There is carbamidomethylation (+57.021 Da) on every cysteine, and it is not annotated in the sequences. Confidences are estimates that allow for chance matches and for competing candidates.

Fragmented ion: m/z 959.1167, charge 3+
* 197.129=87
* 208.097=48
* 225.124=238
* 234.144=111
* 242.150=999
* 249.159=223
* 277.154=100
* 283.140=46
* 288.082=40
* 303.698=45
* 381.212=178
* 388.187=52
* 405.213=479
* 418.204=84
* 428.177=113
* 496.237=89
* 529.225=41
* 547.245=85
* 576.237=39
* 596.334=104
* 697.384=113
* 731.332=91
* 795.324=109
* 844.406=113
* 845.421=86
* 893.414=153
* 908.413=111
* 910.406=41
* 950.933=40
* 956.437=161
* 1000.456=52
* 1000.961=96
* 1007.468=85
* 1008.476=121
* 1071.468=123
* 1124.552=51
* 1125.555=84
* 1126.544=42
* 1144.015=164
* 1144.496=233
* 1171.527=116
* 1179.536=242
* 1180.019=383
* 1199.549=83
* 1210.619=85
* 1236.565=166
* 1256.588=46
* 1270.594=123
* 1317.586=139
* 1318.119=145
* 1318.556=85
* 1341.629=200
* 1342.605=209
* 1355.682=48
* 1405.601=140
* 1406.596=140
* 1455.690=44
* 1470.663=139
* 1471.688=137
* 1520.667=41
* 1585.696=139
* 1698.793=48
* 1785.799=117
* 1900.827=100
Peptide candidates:
1) LQYIAGDDVDSLDEAASRPYAEDFSK, probability 99%
Calculated mass: 2874.3196 Da | Backbone bonds with an ion: 17 of 25 | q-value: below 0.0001 | Protein match: Wall-associated protein (wapA, P11000) | Residues: 234-259 | Order not fixed by the main ion series: L1-Q2, G6-D8, S17-R18, P19-E22, S25-K26
Peak assignments: {"b2-NH3": 225.124, "y2": 234.144, "b2": 242.150, "int(YI-CO)": 249.159, "int(YI)": 277.154, "int(GDD)": 288.082, "y3": 381.212, "b3-NH3": 388.187, "b3": 405.213, "y4": 496.237, "y16(2+)": 893.414, "y17(2+)": 950.933, "y8": 956.437, "y18(2+)": 1000.456, "y18(2+) iso1": 1000.961, "y21(2+)": 1144.015, "y22(2+)": 1179.536, "y10": 1199.549, "y11": 1270.594, "y24(2+)": 1317.586, "y12": 1341.629, "y13": 1470.663, "y14": 1585.696, "y15": 1698.793, "y16": 1785.799, "y17": 1900.827}
Likely co-fragmented peptide: DGKPVVTPSQDMVLGNYYLTM(+15.99)EGADR, charge 3, m/z 958.12; its peaks: y4 418.204, y5 547.245, b6 596.334, b7 697.384, y7 795.324, y8 908.413, y9 1071.468, b11 1124.552, y12 1405.601

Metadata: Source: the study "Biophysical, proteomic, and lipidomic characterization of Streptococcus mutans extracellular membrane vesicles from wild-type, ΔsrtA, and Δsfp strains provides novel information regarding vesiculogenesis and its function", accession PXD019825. This one is from Streptococcus mutans serotype C. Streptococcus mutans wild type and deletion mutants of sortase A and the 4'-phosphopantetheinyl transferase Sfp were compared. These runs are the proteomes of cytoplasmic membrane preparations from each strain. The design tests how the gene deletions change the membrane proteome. Conditions of this sample: material: cytoplasmic membrane; medium: Terleckyj defined medium; genotype: srtA deletion. enzyme=trypsin. Acquisition was done on Q Exactive HF.